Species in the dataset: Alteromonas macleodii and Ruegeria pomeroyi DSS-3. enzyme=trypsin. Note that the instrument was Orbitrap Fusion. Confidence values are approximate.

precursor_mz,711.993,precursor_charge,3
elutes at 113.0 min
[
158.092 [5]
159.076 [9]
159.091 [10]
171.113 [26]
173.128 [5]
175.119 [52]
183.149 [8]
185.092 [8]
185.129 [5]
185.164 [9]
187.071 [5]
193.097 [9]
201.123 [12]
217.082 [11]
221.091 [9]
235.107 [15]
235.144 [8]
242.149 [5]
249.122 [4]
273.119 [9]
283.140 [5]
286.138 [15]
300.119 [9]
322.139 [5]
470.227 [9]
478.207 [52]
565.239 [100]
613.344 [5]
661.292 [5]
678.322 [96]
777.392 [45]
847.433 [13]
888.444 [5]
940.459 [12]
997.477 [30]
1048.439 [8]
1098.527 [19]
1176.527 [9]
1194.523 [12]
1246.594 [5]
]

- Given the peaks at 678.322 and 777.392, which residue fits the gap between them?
  The peaks are 99.070 apart, matching valine (V) with residue mass 99.068.

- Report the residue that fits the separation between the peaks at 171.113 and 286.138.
  That is a gap of 115.025, so it matches aspartate (D) (residue mass 115.027).

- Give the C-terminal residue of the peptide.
  R = arginine.

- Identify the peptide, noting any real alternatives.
  1. AVDTTGAGDTFTGYVLSGMDR - high

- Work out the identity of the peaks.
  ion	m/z
y1	175.119
y4	478.207
y5	565.239
y6	678.322
y7	777.392
y8	940.459
y9	997.477
y10	1098.527
b2	171.113
b3	286.138
b13	1194.523
y1-NH3	158.092
y2-NH3	273.119
y6-NH3	661.292
b5-H2O	470.227
int(TG)	159.076
int(LS-CO)	173.128
int(GY-CO)	193.097
int(LS)	201.123
int(DT)	217.082
int(GY)	221.091
int(TF)	249.122
int(TGY)	322.139

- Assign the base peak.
  Ion y5 is the peak at m/z 565.239: the last 5 residues (SGMDR), charge 1+.

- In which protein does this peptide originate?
  Ribokinase (rbsK, Q5LWG8, Ruegeria pomeroyi), residues 231 to 251.

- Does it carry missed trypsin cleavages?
  None.

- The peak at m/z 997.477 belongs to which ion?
  m/z 997.477 is due to y9, that is, the last 9 residues (GYVLSGMDR), charge 1+.